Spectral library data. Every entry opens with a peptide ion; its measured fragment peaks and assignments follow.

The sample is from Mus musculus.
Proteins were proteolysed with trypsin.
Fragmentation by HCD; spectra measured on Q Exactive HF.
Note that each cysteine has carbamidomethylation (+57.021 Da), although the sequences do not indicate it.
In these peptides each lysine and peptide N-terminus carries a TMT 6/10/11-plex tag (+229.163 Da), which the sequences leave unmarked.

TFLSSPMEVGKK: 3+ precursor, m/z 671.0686
120.081(1695) (imm F),153.103(264),155.126(134),156.123(303),158.136(242),
159.133(279),173.150(756),175.157(524),176.160(1032),186.153(651),
188.160(1093),188.166(133),201.106(301) (internal PM-CO),201.124(220) (internal LS),221.129(440),
229.101(391) (internal PM),230.166(149),230.170(10000) (intact tag),230.176(789),233.165(807) (internal FL-CO),
248.181(581),249.123(420),261.160(398) (internal FL),273.123(151),287.191(976),
301.420(274),301.431(505),303.223(1575) (a(1)),305.160(142),313.207(331),
313.244(293),330.181(344),331.217(3104) (b(1)),358.143(910) (internal PME),365.239(251),
376.275(2122) (y(1)),393.233(1708),395.781(514) (y(3) 2+),415.287(285) (internal GK),417.214(134),
432.281(244),434.261(232),445.315(708) (y(4) 2+),450.291(935) (a(2)),457.212(316) (internal PMEV),
460.276(472) (b(2)-H2O),478.286(3287) (b(2)),496.280(406),509.838(140) (y(5) 2+),524.275(965),
561.393(219),563.375(811) (a(3)),576.407(255),591.371(2570) (b(3)),623.883(1301) (y(7) 2+),
632.431(534),633.429(797),635.438(551),643.347(315),650.408(391) (a(4)),
660.394(711) (b(4)-H2O),667.400(423) (y(8) 2+),678.403(2092) (b(4)),710.915(145) (y(9) 2+),731.498(481),
732.497(522),733.534(319) (y(2)),734.508(447),737.440(832) (a(5)),747.424(1418) (b(5)-H2O),
765.435(2251) (b(5)),767.458(254) (y(10) 2+),790.556(1801) (y(3)),860.541(237),871.490(146) (internal PMEVGK),
889.502(135),889.625(867) (y(4)),927.036(394),927.537(867),993.527(366) (b(7)),
1000.654(133) (y(5)-H2O),1018.667(581) (y(5)),1088.634(480),1089.635(844),1122.571(920) (b(8)),
1149.707(260) (y(6)),1175.668(284),1176.668(327),1221.638(375) (b(9)),1246.761(1337) (y(7)),
1262.696(272),1264.701(233),1266.706(245),1295.684(136),1333.792(374) (y(8)),
1420.825(447) (y(9)),1523.850(232),1694.928(357),1696.937(320),1700.950(339)
Probability: 0.99

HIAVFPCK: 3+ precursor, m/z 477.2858
120.081(9541) (imm F),133.043(177) (imm C(cam)),143.118(323),170.121(176),173.150(356),
176.160(518),184.118(245) (b(1) 2+),188.160(175),213.426(908),219.149(182),
226.663(247),230.096(576) (internal PC-CO),230.170(4954) (intact tag),230.176(487),240.660(1033) (b(2) 2+),
248.181(435),258.090(317) (internal PC),262.181(175),276.179(892) (b(3) 2+),301.421(242),
301.432(166),311.715(164),317.183(1458) (y(3) 2+),339.233(1245) (a(1)),366.226(229),
367.229(10000) (b(1)),376.275(3813) (y(1)),452.318(698) (a(2)),479.329(384),480.313(5713) (b(2)),
495.833(481),519.280(225) (y(2)-NH3),523.355(441) (a(3)),535.304(237),536.306(6577) (y(2)),
542.350(196),551.350(9053) (b(3)),622.424(857) (a(4)),633.359(4690) (y(3)),650.418(2057) (b(4)),
780.428(308) (y(4))
Probability: 0.99

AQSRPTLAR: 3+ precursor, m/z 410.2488
132.070(190),136.076(521),138.055(500),140.082(367),155.082(3152),
156.066(290),157.134(308),158.092(2152) (y(1)-NH3),171.113(446),173.092(10000),
175.119(7666) (y(1)),176.160(335),181.097(739),183.077(363),185.129(191),
186.153(373),187.144(374),188.160(668),190.947(565),195.077(335),
197.129(2727),199.108(593),201.087(6108),201.123(192),213.087(430),
213.686(1735),215.139(809),227.114(614),229.130(781) (y(2)-NH3),230.170(6187) (intact tag),
230.177(563),231.098(817),241.082(808),246.156(627) (y(2)),247.197(856),
248.181(3132),248.187(248),250.935(196),252.877(191),254.872(958),
254.893(362),256.888(714),259.093(595),270.887(1759),271.886(689),
272.883(6792),273.212(1016) (a(1)),276.167(350),289.208(183),290.893(696),
294.181(411),301.207(3381) (b(1)),301.424(597),304.162(314),312.192(347),
317.202(186),318.234(581),330.129(183),332.850(1033),336.703(399) (b(4) 2+),
342.214(197) (y(3)-NH3),348.864(353),350.861(3396),359.240(715) (y(3)),368.871(333),
376.275(9756),386.260(184),386.297(434),388.183(187),414.291(1017),
429.266(1514) (b(2)),460.288(1000) (y(4)),472.316(345),478.298(496),489.360(3108),
490.363(4568),497.329(193),498.332(336),515.339(331),516.298(702) (b(3)),
516.342(778),533.325(764),539.330(315) (y(5)-H2O),557.341(3074) (y(5)),574.187(449),
590.333(345),600.393(451),601.395(983),618.403(1266),619.406(3965),
627.377(186),644.344(191),645.386(484),655.373(620) (b(4)-NH3),661.371(903),
664.378(891),665.379(1004),730.439(473),783.447(550) (y(7)-NH3),911.507(296) (y(8)-NH3)
Probability: 0.99

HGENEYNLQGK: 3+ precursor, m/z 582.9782
132.857(122),133.529(113),134.993(305),136.076(2673) (imm Y),138.905(127),
141.549(124),154.087(208),155.118(160),155.126(198),158.092(196),
158.136(132),159.113(294),159.133(124),160.043(135),171.077(197),
173.150(145),175.119(853),176.020(123),178.054(579),178.061(116),
182.350(121),186.153(227),188.160(612),191.120(189),200.140(209),
207.124(118),210.025(241),213.808(2325),213.814(377),229.167(154),
229.187(141),229.480(125),230.171(3333) (intact tag),230.177(269),231.643(123),
233.092(137),246.165(184),247.178(224),248.181(10000),248.187(917),
273.212(181),274.196(213),278.114(215),289.680(205),290.182(281),
301.427(1027),304.162(292),334.172(163) (b(4) 2+),334.200(162),346.229(287),
350.195(1077),367.230(563) (b(1)),374.224(310),376.276(1436) (y(1)),381.260(188),
382.166(984),383.332(126),392.223(170),398.161(978),405.361(133),
424.273(161),433.297(1271) (y(2)),448.143(143),458.231(141),470.183(172),
476.794(131),487.271(148),495.731(146),525.627(151),544.293(285),
544.330(234) (y(3)-NH3),553.294(685) (b(3)),554.277(271),561.359(235) (y(3)),588.553(150),
600.431(148),630.725(129),658.336(284),667.337(287) (b(4)),677.236(127),
768.383(293) (a(5)),783.238(153),796.379(723) (b(5)),801.373(119),817.810(150),
900.377(145),947.491(139),1592.607(158),1788.989(138)
Probability: 0.99

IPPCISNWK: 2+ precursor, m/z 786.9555
120.081(136),125.376(134),132.974(113),133.043(144) (imm C(cam)),153.737(109),
159.092(210) (imm W),167.082(105),173.150(412),175.157(170),176.160(239),
186.153(195),188.160(414),200.104(106),213.421(1075),213.427(1329),
230.096(452),230.163(186),230.170(10000) (intact tag),230.177(883),246.127(430),
248.181(522),258.091(1132),280.165(120),301.427(993),315.259(2773) (a(1)),
327.148(112),337.133(107),342.177(112),343.254(1310) (b(1)),355.143(1161) (internal PPC),
371.498(101),376.275(1345) (y(1)),377.219(201),403.466(118),440.233(548),
440.308(129) (b(2)),468.228(245) (internal PPCI),537.250(115),555.260(178) (internal PPCIS),562.356(936) (y(2)),
567.303(133) (y(7) 2+),572.250(138) (internal PCISN),669.302(394) (internal PPCISN),676.399(581) (y(3)),679.370(104),
707.357(152),763.430(1515) (y(4)),827.387(197),876.515(226) (y(5)),885.528(126),
1036.545(401) (y(6)),1051.130(118),1075.531(155),1129.022(105),1133.597(623) (y(7)),
1230.653(805) (y(8)),1232.655(118)
Probability: 0.99